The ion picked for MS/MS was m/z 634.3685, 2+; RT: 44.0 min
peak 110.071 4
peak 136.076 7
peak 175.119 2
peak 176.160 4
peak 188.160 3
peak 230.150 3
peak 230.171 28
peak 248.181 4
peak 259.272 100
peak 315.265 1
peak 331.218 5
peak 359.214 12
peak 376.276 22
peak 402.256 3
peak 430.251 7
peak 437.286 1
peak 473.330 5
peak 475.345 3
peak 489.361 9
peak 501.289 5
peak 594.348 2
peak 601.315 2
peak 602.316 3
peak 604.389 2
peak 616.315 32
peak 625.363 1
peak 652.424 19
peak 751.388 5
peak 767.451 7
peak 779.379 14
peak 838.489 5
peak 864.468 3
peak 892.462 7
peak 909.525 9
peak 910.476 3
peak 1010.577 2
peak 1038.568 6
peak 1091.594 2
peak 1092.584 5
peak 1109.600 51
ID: (tmt)-EAADYLK(tmt)
Match probability: 99%
Modified residues: a TMT 6/10/11-plex tag on the N-terminus and a TMT 6/10/11-plex tag on K7
Monoisotopic mass: 1266.7225 Da
Matched intensity: 49%
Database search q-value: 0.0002
Source protein: Putative quinone oxidoreductase YhfP (yhfP, O07615)
Protein positions: 186-192
Neutral mass: 1266.722 Da
Order not shown by the fragments: none
Marked peaks:
peak 110.071 4 [?]
peak 136.076 7 [Imm-Y]
peak 175.119 2 [?]
peak 176.160 4 [?]
peak 188.160 3 [?]
peak 230.150 3 [?]
peak 230.171 28 [intact tag]
peak 248.181 4 [?]
peak 259.272 100 [?]
peak 315.265 1 [?]
peak 331.218 5 [a1]
peak 359.214 12 [b1]
peak 376.276 22 [y1]
peak 402.256 3 [a2]
peak 430.251 7 [b2]
peak 437.286 1 [?]
peak 473.330 5 [?]
peak 475.345 3 [?]
peak 489.361 9 [y2]
peak 501.289 5 [b3]
peak 594.348 2 [?]
peak 601.315 2 [?]
peak 602.316 3 [?]
peak 604.389 2 [?]
peak 616.315 32 [b4]
peak 625.363 1 [precursor-H2O++]
peak 652.424 19 [y3]
peak 751.388 5 [a5]
peak 767.451 7 [y4]
peak 779.379 14 [b5]
peak 838.489 5 [y5]
peak 864.468 3 [a6]
peak 892.462 7 [b6]
peak 909.525 9 [y6]
peak 910.476 3 [?]
peak 1010.577 2 [?]
peak 1038.568 6 [?]
peak 1091.594 2 [?]
peak 1092.584 5 [?]
peak 1109.600 51 [?]

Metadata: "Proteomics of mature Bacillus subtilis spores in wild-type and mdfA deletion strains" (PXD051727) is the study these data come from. The sample was prepared from Bacillus subtilis PY79. Sample conditions: strain: PY79; material: mature spores; extract: high pH reversed-phase peptide fraction; fraction: 2. The protease used was trypsin. Run on Orbitrap Fusion.